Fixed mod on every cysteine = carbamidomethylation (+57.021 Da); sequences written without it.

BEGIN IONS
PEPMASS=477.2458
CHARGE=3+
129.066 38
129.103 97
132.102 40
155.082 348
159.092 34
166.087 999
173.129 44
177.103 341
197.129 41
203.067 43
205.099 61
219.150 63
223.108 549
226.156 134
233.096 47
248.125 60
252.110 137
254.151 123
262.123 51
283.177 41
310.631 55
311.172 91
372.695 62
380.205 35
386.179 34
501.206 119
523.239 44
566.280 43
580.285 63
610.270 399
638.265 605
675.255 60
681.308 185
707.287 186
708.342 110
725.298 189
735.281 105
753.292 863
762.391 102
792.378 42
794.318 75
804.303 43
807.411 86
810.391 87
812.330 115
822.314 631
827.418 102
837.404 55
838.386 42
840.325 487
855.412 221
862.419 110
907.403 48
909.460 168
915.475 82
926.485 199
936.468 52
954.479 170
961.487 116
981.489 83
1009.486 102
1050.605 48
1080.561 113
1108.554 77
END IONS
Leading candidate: HNKAEQFVPGVGF (99%)
Modified residues: none | Chemical formula: C66H96N18O18 | Error: +0.4 ppm | Matched intensity: 33% | Protein match: Cytochrome c oxidase subunit 6A, mitochondrial (cox-6A, Q20779) | Location: 109-121 | Protein's organism: Caenorhabditis elegans
Fragment annotation:
- y1, 166.087
- y2, 223.108
- b2, 252.110
- b3, 380.205
- b5, 580.285
- b6, 708.342
- b7, 855.412
- b8, 954.479
- b10, 1108.554
- y2-H2O, 205.099
- y9-H2O, 961.487
- b7-H2O, 837.404
- b7-NH3, 838.386
- b8-H2O, 936.468
- a7, 827.418
- a8, 926.485
- a10, 1080.561
- VPG internal, 254.151
- PGVG internal, 311.172

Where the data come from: This sample is of Caenorhabditis elegans origin. The digestion used chymotrypsin.